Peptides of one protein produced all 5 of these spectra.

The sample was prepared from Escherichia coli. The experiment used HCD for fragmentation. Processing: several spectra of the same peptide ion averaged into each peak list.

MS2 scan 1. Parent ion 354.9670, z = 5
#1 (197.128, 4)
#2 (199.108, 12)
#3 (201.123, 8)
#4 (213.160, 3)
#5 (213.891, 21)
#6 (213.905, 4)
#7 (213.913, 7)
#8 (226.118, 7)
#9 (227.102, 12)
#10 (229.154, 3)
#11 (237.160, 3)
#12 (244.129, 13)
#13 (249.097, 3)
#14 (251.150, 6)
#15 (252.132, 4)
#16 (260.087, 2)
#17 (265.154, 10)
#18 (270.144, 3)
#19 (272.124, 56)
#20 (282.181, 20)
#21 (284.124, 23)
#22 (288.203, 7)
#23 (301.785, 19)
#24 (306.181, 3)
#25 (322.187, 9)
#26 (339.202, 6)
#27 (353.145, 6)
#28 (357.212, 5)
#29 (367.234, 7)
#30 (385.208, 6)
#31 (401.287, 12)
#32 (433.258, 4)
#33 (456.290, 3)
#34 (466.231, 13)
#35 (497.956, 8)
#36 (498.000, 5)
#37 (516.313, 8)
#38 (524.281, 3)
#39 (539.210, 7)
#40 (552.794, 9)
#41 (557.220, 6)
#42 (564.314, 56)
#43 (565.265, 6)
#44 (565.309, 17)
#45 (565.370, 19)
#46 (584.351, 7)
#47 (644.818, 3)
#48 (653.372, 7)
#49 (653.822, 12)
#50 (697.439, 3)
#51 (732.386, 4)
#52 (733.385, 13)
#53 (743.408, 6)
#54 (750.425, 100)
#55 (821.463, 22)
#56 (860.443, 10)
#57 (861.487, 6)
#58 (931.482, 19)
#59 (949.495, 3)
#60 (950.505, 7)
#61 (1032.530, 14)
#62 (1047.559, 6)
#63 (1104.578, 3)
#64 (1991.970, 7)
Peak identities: 288.20 is y2; 401.29 is y3; 516.31 is y4; 653.37 is y5; 750.43 is y6; 821.46 is y7; 950.51 is y8; 1047.56 is y9; 524.28 is y9 2+; 1104.58 is y10; 552.79 is y10 2+; 272.12 is b3; 385.21 is b4; 644.82 is y12-H3PO4 2+; 244.13 is a3; 357.21 is a4; 284.12 is int. GPE
Ranked matches: {"GDVIS[+79.9663]DGPEAPHDILR": "99%"}

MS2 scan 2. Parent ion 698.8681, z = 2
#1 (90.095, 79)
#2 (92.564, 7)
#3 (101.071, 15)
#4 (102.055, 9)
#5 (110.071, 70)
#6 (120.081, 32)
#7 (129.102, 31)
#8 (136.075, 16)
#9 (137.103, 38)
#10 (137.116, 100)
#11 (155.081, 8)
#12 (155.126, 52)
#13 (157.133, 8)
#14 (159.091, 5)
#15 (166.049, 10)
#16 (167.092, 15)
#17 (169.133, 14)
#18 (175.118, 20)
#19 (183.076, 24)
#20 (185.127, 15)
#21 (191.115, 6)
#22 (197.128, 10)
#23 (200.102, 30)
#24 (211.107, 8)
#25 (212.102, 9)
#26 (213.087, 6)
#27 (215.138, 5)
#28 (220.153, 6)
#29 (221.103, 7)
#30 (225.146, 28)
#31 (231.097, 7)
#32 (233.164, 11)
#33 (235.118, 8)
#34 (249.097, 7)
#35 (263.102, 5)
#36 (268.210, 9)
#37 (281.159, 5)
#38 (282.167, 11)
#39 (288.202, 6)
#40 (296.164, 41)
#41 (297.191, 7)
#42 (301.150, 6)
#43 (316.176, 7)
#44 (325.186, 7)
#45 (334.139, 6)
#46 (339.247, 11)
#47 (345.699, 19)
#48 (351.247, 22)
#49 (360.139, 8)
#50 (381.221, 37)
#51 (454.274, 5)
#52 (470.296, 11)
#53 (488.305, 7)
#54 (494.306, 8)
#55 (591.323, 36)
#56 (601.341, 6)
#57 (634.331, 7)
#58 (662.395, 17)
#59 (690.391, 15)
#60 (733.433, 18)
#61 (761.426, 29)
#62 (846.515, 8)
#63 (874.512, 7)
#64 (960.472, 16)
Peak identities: 155.13 is y1; 268.21 is y2; 339.25 is y3; 454.27 is y4; 601.34 is y5; 960.47 is y8; 200.10 is b2; 301.15 is b3; 137.12 is y1-H2O; 183.08 is b2-NH3; 101.07 is Q immonium; 102.06 is E immonium; 120.08 is F immonium
Ranked matches: {"AQTK[+8.0142]TEEFDAIK[+8.0142]": "99%"}

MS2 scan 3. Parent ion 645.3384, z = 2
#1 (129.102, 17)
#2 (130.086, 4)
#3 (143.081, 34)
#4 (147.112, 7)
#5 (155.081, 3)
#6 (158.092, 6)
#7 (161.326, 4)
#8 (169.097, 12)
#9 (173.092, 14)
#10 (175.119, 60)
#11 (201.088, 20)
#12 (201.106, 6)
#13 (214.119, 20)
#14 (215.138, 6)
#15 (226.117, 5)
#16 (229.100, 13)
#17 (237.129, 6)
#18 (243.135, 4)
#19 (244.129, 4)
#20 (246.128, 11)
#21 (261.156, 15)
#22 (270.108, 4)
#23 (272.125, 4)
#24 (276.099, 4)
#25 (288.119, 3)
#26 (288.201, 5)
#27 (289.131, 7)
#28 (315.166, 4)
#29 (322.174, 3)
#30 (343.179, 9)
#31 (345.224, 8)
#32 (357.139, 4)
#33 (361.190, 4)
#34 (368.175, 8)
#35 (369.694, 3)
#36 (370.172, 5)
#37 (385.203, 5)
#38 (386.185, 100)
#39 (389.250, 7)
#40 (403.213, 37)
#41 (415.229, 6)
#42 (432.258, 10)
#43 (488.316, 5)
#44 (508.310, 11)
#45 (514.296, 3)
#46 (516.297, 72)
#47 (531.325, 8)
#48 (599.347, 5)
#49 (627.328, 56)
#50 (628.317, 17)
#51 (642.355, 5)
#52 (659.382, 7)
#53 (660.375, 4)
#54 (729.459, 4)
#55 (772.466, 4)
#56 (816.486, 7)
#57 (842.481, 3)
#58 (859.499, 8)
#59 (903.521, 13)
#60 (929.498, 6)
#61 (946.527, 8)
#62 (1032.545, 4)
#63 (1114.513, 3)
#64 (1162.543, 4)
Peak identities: 147.11 is y1; 261.16 is y2; 389.25 is y3; 488.32 is y4; 729.46 is y6; 816.49 is y7; 903.52 is y8; 143.08 is b2; 214.12 is b3; 129.10 is y1-H2O; 130.09 is y1-NH3; 244.13 is y2-NH3; 599.35 is y5-NH3
Ranked matches: {"AAAE[+43.9898]SSIQVKNK": "99%"}

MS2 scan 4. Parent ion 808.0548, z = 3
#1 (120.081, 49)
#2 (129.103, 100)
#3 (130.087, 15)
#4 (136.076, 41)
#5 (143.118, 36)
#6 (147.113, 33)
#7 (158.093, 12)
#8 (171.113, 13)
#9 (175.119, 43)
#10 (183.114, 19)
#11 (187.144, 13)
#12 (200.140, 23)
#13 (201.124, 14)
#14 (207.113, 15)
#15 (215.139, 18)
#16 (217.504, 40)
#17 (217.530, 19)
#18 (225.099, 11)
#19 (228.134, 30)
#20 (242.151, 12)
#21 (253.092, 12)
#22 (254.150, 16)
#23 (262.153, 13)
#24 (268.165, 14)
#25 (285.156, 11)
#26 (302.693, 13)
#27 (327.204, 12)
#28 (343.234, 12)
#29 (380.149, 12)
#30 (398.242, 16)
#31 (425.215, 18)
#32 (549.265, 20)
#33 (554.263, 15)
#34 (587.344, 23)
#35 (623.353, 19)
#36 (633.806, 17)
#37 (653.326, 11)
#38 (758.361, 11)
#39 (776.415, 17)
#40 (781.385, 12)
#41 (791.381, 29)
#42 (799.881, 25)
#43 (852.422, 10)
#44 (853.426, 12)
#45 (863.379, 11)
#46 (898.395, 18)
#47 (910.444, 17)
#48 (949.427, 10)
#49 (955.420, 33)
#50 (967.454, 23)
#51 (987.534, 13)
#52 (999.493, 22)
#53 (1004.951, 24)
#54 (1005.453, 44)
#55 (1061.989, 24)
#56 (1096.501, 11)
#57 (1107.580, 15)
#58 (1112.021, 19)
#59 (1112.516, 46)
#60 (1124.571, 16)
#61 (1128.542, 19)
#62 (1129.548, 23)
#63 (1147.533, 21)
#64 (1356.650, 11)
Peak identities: 175.12 is y1; 262.15 is y2; 425.22 is y3; 554.26 is y4; 653.33 is y5; 781.39 is y6; 910.44 is y7; 967.45 is y8; 1096.50 is y9; 1356.65 is y11; 898.40 is y16 2+; 955.42 is y17 2+; 1004.95 is y18 2+; 1112.02 is y20 2+; 1147.53 is y21 2+; 200.14 is b2; 999.49 is b19 2+; 158.09 is y1-NH3; 949.43 is y8-H2O; 183.11 is b2-NH3; 285.16 is int. VNA; 327.20 is int. IVN; 380.15 is int. EYS; 398.24 is int. IVNA; 120.08 is F immonium; 136.08 is Y immonium; 1005.45 is y18 2+ iso1; 1112.52 is y20 2+ iso1
Ranked matches: {"KATIVNAGSSDFLEGEQVEYSR and a sodium ion in place of a proton (+21.982 Da), position not fixed by the fragments": "99%"}

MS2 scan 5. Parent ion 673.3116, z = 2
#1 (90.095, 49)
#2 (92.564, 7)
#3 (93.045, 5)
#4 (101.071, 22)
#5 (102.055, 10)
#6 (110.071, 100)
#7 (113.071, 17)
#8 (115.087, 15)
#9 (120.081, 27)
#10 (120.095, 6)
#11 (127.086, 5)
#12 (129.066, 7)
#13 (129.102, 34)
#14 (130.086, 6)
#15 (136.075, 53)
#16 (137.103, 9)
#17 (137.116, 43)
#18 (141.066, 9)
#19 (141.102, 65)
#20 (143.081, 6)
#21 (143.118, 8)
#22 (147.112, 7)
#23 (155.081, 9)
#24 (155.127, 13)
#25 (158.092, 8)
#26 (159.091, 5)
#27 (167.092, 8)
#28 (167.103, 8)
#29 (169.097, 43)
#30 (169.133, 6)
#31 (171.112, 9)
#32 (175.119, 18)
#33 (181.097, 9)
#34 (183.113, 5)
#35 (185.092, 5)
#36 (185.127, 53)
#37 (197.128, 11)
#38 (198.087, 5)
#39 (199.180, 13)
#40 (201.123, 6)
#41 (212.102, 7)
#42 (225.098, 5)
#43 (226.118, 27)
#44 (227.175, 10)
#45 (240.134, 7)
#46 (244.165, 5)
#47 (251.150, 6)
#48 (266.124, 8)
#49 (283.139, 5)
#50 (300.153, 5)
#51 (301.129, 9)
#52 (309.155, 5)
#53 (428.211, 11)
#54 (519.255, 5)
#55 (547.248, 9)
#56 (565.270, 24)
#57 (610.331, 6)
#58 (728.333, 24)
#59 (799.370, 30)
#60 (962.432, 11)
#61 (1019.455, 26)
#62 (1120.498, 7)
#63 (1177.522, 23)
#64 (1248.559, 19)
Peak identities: 185.13 is y1; 300.15 is y2; 428.21 is y3; 565.27 is y4; 728.33 is y5; 799.37 is y6; 962.43 is y7; 1019.46 is y8; 1120.50 is y9; 1177.52 is y10; 1248.56 is y11; 169.10 is b2; 226.12 is b3; 547.25 is b6; 309.16 is b4-H2O; 141.10 is a2; 519.26 is a6; 129.07 is int. AG; 266.12 is int. HQ; 301.13 is int. YH; 101.07 is Q immonium; 110.07 is H immonium; 136.08 is Y immonium
Ranked matches: {"PAGTGYAYHQDR[+10.0083]": "99%"}

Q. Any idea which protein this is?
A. DNA-directed RNA polymerase subunit beta' (rpoC, P0A8T7).

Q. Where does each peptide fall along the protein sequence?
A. AQTKTEEFDAIK (10-21), AAAESSIQVKNK (944-955), GDVISDGPEAPHDILR (1207-1222), KATIVNAGSSDFLEGEQVEYSR (1263-1284), PAGTGYAYHQDR (1358-1369).

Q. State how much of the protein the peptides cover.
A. Residue count: 74 covered of 1407 total (5%).